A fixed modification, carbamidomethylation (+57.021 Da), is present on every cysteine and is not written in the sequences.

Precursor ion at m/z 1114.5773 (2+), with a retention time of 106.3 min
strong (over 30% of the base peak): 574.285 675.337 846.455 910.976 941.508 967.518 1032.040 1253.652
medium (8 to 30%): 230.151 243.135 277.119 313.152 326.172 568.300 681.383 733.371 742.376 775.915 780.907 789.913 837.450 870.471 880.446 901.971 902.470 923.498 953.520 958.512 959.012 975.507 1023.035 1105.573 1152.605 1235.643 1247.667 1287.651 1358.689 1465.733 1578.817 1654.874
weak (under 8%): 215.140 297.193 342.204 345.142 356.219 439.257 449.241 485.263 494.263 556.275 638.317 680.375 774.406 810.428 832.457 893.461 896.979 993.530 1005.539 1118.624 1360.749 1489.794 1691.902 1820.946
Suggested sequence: TKTQDPAKAPNTPDILEIEF
Estimated confidence: confident, 99%
Other possibilities: n/a
Molecular formula: C99H158N24O34 | Precursor mass error: +1.3 ppm | Matched intensity: 80% | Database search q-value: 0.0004 | Protein: Argininosuccinate synthase (ASS1, P00966) | Organism: Homo sapiens | Order taken from the database: T1-K2, T3-D5, P6-A7, P10-N11, P13-D14
Fragment assignments:
215.140: internal LE-CO
230.151: b2
243.135: internal LE
277.119: y2-H2O
297.193: internal PAK
313.152: internal PNT
326.172: internal PDI
342.204: internal DIL
345.142: internal TQD
356.219: internal ILE
439.257: internal PDIL
485.263: internal LEIE
556.275: b5-H2O
568.300: internal PDILE
574.285: b5
638.317: internal PNTPDI
681.383: internal PDILEI
733.371: b14^2+
742.376: b7
780.907: b15-H2O^2+
789.913: b15^2+
837.450: b16-H2O^2+
846.455: b16^2+
870.471: b8
901.971: b17-H2O^2+
902.470: b17-NH3^2+
910.976: b17^2+
923.498: b9-H2O
941.508: b9
958.512: b18-H2O^2+
959.012: b18-NH3^2+
967.518: b18^2+
975.507: y8
1023.035: b19-H2O^2+
1032.040: b19^2+
1105.573: precursor-H2O^2+
1152.605: b11
1235.643: b12-H2O
1253.652: b12
1287.651: y11
1358.689: y12
1465.733: b14
1578.817: b15
1654.874: y15
1691.902: b16
1820.946: b17

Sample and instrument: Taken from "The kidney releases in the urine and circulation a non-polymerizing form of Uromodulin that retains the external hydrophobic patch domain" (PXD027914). Origin (species): Homo sapiens. The sample: method: Orbitrap Fusion Lumos, chymotrypsin digest, EThcD. Enzymatic digestion was performed using chymotrypsin. Peptide fragmentation: HCD.